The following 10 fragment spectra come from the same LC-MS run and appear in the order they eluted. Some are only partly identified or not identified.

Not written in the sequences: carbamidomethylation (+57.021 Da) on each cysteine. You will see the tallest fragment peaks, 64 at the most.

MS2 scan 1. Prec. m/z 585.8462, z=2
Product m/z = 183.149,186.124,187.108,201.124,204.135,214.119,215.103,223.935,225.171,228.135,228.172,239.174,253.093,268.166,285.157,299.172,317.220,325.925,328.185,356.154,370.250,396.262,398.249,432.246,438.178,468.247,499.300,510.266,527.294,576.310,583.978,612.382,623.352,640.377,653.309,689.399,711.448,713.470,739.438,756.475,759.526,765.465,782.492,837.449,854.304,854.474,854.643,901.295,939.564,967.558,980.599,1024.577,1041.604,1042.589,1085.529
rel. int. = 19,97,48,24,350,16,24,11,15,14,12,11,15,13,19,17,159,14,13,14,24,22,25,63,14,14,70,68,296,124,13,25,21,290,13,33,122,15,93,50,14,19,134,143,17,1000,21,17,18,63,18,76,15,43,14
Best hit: RLGAEIVDLGK
Estimated confidence: near certain
PTMs: none
Backbone bonds with an ion: 7 of 10
Measured neutral mass: 1169.678 Da
Stretches of unproven order: R1-A4
Peak identities:
204.135: y2
317.220: y3
432.246: y4
398.249: b4
527.294: b5
640.377: b6
854.474: b8
967.558: b9
1024.577: b10
186.124: y2-H2O
187.108: y2-NH3
510.266: b5-NH3
623.352: b6-NH3
837.449: b8-NH3
499.300: a5
612.382: a6
939.564: a9
215.103: int(VD)
328.185: int(IVD)

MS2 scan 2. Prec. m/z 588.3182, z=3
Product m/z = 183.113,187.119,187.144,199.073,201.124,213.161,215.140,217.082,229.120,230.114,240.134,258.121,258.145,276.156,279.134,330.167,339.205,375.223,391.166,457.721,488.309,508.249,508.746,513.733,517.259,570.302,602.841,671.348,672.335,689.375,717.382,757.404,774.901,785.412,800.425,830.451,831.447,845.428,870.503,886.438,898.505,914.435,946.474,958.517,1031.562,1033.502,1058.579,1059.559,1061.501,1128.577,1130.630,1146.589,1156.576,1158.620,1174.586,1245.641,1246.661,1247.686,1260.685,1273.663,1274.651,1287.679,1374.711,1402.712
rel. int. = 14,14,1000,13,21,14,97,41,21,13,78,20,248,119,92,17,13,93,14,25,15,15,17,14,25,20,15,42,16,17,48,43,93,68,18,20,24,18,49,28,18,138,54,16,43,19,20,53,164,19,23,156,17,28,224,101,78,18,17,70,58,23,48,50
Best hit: TLDTQGLRNEFLVEK
Estimated confidence: near certain
PTMs: none
Backbone bonds with an ion: 8 of 14
Measured neutral mass: 1761.933 Da
Stretches of unproven order: T4-Q5, G6-E10, E14-K15
Peak identities:
276.156: y2
375.223: y3
488.309: y4
602.841: y10^2
717.382: y12^2
774.901: y13^2
831.447: y14^2
215.140: b2
330.167: b3
1128.577: b10
258.145: y2-H2O
1130.630: y9-NH3
187.144: a2
199.073: int(DT-H2O)
201.124: int(LD-CO)
213.161: int(LV)
217.082: int(DT)
229.120: int(LD)
230.114: int(TQ)

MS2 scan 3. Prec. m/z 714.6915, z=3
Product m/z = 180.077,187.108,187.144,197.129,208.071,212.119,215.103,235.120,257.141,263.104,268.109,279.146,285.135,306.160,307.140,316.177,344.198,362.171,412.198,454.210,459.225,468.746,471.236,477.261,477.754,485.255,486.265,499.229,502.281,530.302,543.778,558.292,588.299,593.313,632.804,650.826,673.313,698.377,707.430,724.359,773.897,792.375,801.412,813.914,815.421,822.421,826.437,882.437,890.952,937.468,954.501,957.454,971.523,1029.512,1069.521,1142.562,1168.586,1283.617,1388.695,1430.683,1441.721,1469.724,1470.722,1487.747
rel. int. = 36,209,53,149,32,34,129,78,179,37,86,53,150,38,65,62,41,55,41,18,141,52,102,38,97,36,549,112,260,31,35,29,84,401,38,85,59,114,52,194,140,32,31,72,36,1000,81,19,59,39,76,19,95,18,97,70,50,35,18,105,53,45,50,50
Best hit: DVFHPVFDVDQQGRPVMR
Estimated confidence: near certain
PTMs: none
Backbone bonds with an ion: 11 of 17
Measured neutral mass: 2141.053 Da
Stretches of unproven order: D1-V2, Q11-R14, P15-V16, M17-R18
Peak identities:
306.160: y2
502.281: y4
971.523: y8
486.265: y8^2
543.778: y9^2
593.313: y10^2
650.826: y11^2
724.359: y12^2
773.897: y13^2
822.421: y14^2
890.952: y15^2
215.103: b2
362.171: b3
499.229: b4
957.454: b8
485.255: y4-NH3
698.377: y6-NH3
826.437: y7-NH3
954.501: y8-NH3
477.754: y8-NH3^2
1069.521: y9-NH3
1168.586: y10-NH3
1283.617: y11-NH3
1430.683: y12-NH3
813.914: y14-NH3^2
882.437: y15-NH3^2
187.108: a2
471.236: a4
197.129: int(PV)
235.120: int(HP)
257.141: int(FH-CO)
263.104: int(FD)
285.135: int(FH)
344.198: int(PVF)
459.225: int(PVFD)
558.292: int(PVFDV)

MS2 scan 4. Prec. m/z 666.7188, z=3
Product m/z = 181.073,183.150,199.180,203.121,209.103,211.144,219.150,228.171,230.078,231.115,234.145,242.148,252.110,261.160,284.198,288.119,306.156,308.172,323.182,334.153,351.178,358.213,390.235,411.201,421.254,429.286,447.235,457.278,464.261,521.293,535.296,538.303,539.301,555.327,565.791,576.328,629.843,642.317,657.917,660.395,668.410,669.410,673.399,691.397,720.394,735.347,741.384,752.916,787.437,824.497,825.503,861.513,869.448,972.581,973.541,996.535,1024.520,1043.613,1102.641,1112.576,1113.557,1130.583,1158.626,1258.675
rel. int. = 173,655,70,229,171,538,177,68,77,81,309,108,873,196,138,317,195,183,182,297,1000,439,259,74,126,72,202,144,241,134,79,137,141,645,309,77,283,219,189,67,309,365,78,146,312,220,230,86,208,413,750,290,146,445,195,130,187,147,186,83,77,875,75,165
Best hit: LGLPLFVKPANQGSSVGVSK
Estimated confidence: very likely
PTMs: none
Backbone bonds with an ion: 7 of 19
Measured neutral mass: 1997.135 Da
Stretches of unproven order: L1-L3, P4-L5, F6-V7, P9-Q12, G13-V16, G17-V18, S19-K20
Peak identities:
234.145: y2
390.235: y4
720.394: y8
1130.583: y12
565.791: y12^2
1258.675: y13
629.843: y13^2
752.916: y15^2
284.198: b3
323.182: y7-H2O^2
1112.576: y12-H2O
1113.557: y12-NH3

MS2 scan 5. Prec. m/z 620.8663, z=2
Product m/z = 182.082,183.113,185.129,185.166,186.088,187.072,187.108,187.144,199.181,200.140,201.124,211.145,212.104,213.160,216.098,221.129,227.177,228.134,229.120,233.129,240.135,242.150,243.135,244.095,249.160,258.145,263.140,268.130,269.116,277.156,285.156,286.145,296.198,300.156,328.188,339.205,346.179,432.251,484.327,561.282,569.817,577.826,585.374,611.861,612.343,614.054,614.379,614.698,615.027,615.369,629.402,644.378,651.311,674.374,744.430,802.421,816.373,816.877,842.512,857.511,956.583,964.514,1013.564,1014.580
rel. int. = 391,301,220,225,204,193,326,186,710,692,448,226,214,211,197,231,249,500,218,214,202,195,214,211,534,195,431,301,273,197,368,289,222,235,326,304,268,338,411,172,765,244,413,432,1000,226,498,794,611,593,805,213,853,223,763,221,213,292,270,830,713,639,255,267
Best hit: QGVVIDVLIER
Estimated confidence: near certain
PTMs: none
Backbone bonds with an ion: 5 of 10
Measured neutral mass: 1239.718 Da
Stretches of unproven order: Q1-G2, V7-R11
Peak identities:
629.402: y5
744.430: y6
857.511: y7
956.583: y8
186.088: b2
285.156: b3
612.343: b6
268.130: b3-NH3
611.861: parent-H2O^2
328.188: int(VID)

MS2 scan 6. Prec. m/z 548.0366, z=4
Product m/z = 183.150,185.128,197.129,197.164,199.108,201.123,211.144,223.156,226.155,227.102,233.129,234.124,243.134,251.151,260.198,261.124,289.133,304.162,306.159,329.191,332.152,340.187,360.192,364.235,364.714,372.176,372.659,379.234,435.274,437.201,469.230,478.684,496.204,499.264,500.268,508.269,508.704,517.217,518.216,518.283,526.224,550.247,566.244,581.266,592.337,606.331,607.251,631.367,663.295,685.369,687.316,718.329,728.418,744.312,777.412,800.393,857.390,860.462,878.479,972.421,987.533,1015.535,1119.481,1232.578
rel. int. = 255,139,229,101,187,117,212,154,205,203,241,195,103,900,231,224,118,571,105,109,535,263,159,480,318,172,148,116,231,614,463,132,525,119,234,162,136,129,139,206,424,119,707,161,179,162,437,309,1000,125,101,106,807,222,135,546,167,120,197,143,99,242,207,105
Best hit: KLPKPYVMLFDLHGMDER
Estimated confidence: very likely
PTMs: none
Backbone bonds with an ion: 8 of 17
Measured neutral mass: 2188.117 Da
Stretches of unproven order: K1-Y6, V7-M8, G14-D16, E17-R18
Peak identities:
304.162: y2
607.251: y5
744.312: y6
372.659: y6^2
857.390: y7
972.421: y8
1119.481: y9
1232.578: y10
364.235: b6^2

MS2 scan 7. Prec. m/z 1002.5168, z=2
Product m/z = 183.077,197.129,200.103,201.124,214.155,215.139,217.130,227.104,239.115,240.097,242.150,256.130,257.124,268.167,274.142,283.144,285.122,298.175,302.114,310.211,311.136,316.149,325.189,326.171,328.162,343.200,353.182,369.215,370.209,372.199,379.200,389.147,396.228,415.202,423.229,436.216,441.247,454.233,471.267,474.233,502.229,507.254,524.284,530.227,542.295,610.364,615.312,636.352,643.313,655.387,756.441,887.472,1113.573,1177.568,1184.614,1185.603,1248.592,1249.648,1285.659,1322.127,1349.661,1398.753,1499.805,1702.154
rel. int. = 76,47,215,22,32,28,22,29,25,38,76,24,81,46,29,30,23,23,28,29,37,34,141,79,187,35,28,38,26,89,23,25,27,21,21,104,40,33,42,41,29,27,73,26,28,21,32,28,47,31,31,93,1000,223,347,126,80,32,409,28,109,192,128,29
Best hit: AQQLTLTAPEM[Oxidation]TALVGGMR
Estimated confidence: toss-up
Also possible: AQQLTLTAPEMTALVGGM[Oxidation]R (long shot)
Measured neutral mass: 2003.019 Da
Peak identities, assuming the first:
1177.568: y11
1349.661: y13
200.103: b2
328.162: b3
441.247: b4
542.295: b5
655.387: b6
887.472: y9-CH4SO
1113.573: y11-CH4SO
1184.614: y12-CH4SO
1285.659: y13-CH4SO
1398.753: y14-CH4SO
183.077: b2-NH3
311.136: b3-NH3
524.284: b5-H2O
325.189: int(QLT-H2O)
343.200: int(QLT)
370.209: int(QQL)

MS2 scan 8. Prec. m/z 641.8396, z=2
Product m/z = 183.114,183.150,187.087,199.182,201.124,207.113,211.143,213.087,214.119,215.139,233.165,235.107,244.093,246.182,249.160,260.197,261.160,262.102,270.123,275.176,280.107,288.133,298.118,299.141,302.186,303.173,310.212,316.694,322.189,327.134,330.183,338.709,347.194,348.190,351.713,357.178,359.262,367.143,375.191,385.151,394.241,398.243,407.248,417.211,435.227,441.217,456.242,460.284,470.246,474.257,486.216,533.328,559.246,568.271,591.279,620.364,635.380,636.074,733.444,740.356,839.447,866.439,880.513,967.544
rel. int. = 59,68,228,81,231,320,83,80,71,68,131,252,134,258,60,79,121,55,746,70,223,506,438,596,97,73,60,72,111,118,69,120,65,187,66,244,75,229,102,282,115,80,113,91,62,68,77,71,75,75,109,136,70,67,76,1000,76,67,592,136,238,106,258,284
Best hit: EWSFISSSLVK
Estimated confidence: near certain
PTMs: none
Backbone bonds with an ion: 7 of 10
Measured neutral mass: 1281.665 Da
Stretches of unproven order: E1-W2, V10-K11
Peak identities:
246.182: y2
359.262: y3
533.328: y5
620.364: y6
733.444: y7
880.513: y8
967.544: y9
298.118: b2-H2O
385.151: b3-H2O
288.133: a2
244.093: int(SSS-H2O)
262.102: int(SSS)
330.183: int(SFI-H2O)
348.190: int(SFI)
435.227: int(SFIS)

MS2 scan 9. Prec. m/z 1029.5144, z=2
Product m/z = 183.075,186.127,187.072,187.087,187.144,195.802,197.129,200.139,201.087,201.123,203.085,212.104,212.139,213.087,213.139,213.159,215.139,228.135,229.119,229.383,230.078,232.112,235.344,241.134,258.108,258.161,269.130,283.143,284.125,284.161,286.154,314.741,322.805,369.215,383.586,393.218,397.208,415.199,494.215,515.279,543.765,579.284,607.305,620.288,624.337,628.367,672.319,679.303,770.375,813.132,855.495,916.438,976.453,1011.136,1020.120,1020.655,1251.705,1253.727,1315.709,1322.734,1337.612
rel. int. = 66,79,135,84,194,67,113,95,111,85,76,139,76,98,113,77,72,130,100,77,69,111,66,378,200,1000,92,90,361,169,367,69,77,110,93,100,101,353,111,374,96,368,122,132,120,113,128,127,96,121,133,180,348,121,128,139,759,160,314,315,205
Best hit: WVEAGEAPADINLLGEM[Oxidation]VK
Estimated confidence: very likely
PTMs: oxidation on M17
Backbone bonds with an ion: 5 of 18
Measured neutral mass: 2057.014 Da
Stretches of unproven order: W1-V2, A4-A7, P8-L14, G15-E16, M17-K19
Peak identities:
393.218: y3
579.284: y5
1315.709: y12
286.154: b2
415.199: b3
628.367: y6-CH4SO
855.495: y8-CH4SO
1251.705: y12-CH4SO
1322.734: y13-CH4SO
258.161: a2
258.108: int(EAG)
284.125: int(PAD)
397.208: int(PADI)
624.337: int(PADINL)

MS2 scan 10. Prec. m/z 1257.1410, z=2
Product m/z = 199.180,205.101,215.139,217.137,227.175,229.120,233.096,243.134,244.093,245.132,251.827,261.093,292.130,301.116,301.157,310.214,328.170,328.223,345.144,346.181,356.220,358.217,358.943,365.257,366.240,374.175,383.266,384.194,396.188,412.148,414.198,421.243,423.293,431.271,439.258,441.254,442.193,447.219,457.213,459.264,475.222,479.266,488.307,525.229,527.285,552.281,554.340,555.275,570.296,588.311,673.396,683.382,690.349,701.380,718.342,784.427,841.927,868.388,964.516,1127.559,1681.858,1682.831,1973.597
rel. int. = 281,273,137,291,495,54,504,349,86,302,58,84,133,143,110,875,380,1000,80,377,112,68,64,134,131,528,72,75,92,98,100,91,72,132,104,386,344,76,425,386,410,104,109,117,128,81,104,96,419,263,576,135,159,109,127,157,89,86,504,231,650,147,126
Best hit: LLTMIEMPTGGELYYQGQDLLK
Estimated confidence: very likely
PTMs: none
Backbone bonds with an ion: 9 of 21
Measured neutral mass: 2512.267 Da
Stretches of unproven order: I5-E6, P8-L13, Y15-Q16, G17-Q18, D19-K22
Peak identities:
488.307: y4
673.396: y6
964.516: y8
1127.559: y9
1681.858: y15
227.175: b2
328.223: b3
459.264: b4
701.380: b6
784.427: y7-NH3
310.214: b3-H2O
441.254: b4-H2O
554.340: b5-H2O
683.382: b6-H2O
199.180: a2
431.271: a4
205.101: int(TM-CO)
215.139: int(LT)
217.137: int(MI-CO)
229.120: int(DL)
233.096: int(TM)
243.134: int(IE)
244.093: int(QD)
245.132: int(MI)
292.130: int(YQ)
301.116: int(GQD)
328.170: int(LTM-H2O)
346.181: int(LTM)
374.175: int(MIE)
414.198: int(GQDL)
442.193: int(PTGGE)
475.222: int(TMIE)
555.275: int(PTGGEL)

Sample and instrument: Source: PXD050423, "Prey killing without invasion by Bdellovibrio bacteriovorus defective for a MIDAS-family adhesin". Sample conditions: organism: Escherichia coli prey with Bdellovibrio bacteriovorus predator; strain: B. bacteriovorus HD100 Δbd0875 on E. coli S17-1; material: empty bdelloplasts enriched by Percoll gradient; genotype: predator deletion of bd0875 (MIDAS adhesin). Digested with trypsin. Instrument used: Q Exactive. Fragmentation used: HCD.